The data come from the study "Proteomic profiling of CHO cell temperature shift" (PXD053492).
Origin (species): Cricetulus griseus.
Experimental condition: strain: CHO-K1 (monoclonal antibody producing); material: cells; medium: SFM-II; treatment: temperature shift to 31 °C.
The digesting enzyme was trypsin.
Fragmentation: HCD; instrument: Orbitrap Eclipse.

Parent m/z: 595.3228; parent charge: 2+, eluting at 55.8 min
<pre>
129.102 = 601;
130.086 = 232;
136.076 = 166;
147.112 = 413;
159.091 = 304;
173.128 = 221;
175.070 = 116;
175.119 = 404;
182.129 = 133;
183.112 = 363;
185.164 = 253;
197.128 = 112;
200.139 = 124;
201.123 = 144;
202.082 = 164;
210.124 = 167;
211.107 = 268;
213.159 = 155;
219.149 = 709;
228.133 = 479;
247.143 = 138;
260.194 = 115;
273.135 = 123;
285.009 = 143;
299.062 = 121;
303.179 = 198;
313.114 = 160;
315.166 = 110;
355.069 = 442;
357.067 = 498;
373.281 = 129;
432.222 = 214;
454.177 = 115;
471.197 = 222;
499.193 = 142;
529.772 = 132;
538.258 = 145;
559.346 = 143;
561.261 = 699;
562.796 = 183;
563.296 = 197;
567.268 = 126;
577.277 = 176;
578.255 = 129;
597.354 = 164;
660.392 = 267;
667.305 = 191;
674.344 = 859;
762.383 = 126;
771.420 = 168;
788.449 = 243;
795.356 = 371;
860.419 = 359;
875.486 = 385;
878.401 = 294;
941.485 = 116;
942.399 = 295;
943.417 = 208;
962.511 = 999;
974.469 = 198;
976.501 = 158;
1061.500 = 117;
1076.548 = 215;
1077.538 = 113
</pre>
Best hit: LNSSQTADLLK
P(correct): 99%
Calculated monoisotopic mass: 1188.6350 Da
Precursor error: -3.3 ppm
Intensity explained: 32%
Source protein: TATA element modulatory factor (Tmf1, G3GS63)
Location: 540-550
Stretches of unproven order: A7-D8
Labelled peaks: 129.10 y1-H2O; 130.09 y1-NH3; 147.11 y1; 200.14 a2; 210.12 b2-H2O; 211.11 b2-NH3; 228.13 b2; 260.19 y2; 315.17 b3; 373.28 y3; 529.77 y10-H2O(2+); 559.35 y5; 660.39 y6; 771.42 y7-NH3; 788.45 y7; 875.49 y8; 962.51 y9; 1076.55 y10
Probable second peptide in the scan: ESNWLEEQR (2+), giving 175.12 y1; 303.18 y2; 432.22 y3; 561.26 y4; 674.34 y5; 860.42 y6; 974.47 y7; 1061.50 y8